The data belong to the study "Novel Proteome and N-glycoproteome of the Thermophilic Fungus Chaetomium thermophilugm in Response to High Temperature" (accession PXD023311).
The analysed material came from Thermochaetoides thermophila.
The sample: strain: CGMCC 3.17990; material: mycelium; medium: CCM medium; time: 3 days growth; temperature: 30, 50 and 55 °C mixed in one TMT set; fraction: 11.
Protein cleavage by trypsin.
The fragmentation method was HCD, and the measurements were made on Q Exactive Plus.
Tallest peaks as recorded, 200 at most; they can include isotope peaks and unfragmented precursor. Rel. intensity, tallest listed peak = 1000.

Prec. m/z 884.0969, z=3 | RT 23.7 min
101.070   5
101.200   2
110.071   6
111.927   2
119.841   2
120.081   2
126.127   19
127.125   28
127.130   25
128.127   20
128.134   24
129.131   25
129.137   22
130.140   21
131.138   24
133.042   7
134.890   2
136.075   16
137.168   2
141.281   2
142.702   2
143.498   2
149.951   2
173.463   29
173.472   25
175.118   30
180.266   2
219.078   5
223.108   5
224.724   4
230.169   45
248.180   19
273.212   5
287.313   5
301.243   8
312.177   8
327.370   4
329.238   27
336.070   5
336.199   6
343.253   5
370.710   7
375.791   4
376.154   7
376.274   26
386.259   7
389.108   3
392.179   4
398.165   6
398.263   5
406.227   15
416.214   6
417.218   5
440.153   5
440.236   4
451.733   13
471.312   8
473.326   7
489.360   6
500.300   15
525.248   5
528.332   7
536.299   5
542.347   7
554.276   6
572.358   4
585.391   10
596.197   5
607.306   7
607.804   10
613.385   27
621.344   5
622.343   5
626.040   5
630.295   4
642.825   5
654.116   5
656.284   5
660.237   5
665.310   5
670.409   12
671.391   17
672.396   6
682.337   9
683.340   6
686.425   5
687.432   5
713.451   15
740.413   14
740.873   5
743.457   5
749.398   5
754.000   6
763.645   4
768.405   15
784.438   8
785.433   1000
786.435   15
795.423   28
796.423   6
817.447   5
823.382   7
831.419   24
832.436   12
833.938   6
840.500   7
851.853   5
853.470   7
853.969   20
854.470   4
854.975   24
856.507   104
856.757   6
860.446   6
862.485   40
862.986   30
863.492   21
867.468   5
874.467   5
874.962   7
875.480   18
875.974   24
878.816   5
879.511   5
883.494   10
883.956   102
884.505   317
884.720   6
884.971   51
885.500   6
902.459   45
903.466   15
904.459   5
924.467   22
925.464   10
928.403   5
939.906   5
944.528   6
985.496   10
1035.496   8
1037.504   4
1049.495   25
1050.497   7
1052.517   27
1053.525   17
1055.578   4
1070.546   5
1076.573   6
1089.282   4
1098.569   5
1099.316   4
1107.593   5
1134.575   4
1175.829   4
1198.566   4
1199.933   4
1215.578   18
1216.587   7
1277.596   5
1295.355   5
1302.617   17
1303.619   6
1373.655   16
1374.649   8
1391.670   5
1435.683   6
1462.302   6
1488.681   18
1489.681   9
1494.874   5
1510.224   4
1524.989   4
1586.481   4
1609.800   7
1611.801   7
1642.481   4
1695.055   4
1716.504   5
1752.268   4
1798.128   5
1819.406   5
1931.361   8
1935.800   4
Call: (+229.16)-LQAEC(+57.02)AM(+15.99)IDASYQELQNQHR
Match confidence: strong
Modified residues: a TMT 6/10/11-plex tag on the N-terminus, carbamidomethylation on C5 and oxidation on M7
Calculated monoisotopic mass: 2649.2478 Da
Precursor error: +7.9 ppm
Intensity explained: 23%
Backbone bonds with an ion: 19 of 19
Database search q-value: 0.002
Taxon: Chaetomium thermophilum
Annotation: 175.118 [y1] | 312.177 [y2] | 440.236 [y3] | 554.276 [y4] | 682.337 [y5] | 795.423 [y6] | 924.467 [y7] | 1052.517 [y8] | 1215.578 [y9] | 1302.617 [y10] | 1373.655 [y11] | 1488.681 [y12] | 343.253 [b1] | 471.312 [b2] | 542.347 [b3] | 671.391 [b4] | 831.419 [b5] | 902.459 [b6] | 1049.495 [b7] | 1277.596 [b9] | 1435.683 [b11] | 665.310 [y5-NH3] | 1035.496 [y8-NH3] | 1198.566 [y9-NH3] | 985.496 [b7-CH4SO] | 874.467 [a6] | 101.070 [imm Q] | 110.071 [imm H] | 133.042 [imm C(cam)] | 136.075 [imm Y] | 230.169 [whole tag] | 126.127 [reporter ion] | 127.125 [reporter ion] | 127.130 [reporter ion] | 128.127 [reporter ion] | 128.134 [reporter ion] | 129.131 [reporter ion] | 129.137 [reporter ion] | 130.140 [reporter ion] | 131.138 [reporter ion] | 672.396 [b4 M+1] | 683.340 [y5 M+1] | 796.423 [y6 M+1] | 903.466 [b6 M+1] | 925.464 [y7 M+1] | 1050.497 [b7 M+1] | 1053.525 [y8 M+1] | 1216.587 [y9 M+1] | 1303.619 [y10 M+1] | 1374.649 [y11 M+1] | 1489.681 [y12 M+1]